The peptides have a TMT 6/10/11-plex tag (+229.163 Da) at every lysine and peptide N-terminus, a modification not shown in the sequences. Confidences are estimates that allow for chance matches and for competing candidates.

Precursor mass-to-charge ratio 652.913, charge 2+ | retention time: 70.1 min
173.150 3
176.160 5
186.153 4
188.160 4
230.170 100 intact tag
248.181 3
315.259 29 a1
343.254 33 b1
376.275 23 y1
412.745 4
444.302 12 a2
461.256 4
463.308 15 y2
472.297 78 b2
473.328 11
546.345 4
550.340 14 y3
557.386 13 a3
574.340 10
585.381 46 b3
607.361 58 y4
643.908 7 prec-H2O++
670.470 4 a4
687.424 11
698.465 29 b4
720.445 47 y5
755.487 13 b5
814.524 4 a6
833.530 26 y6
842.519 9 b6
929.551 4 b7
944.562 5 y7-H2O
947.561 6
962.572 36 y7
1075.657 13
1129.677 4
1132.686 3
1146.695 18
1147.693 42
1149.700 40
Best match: IEILGSSK (99%)
Modifications: only the fixed ones
Share of listed intensity explained: 76%
Measured neutral mass: 1303.811 Da
Residues the ladder does not order: none

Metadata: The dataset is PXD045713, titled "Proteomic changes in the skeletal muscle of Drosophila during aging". The sample under study is from Drosophila melanogaster. Recorded for this sample: run type: fraction series; strain: w1118; material: thorax (skeletal muscle), male; mixed conditions: age 1 week and 8 weeks; fraction: 6. Protease used: trypsin. The spectra come from Orbitrap Fusion, and fragmentation was by HCD.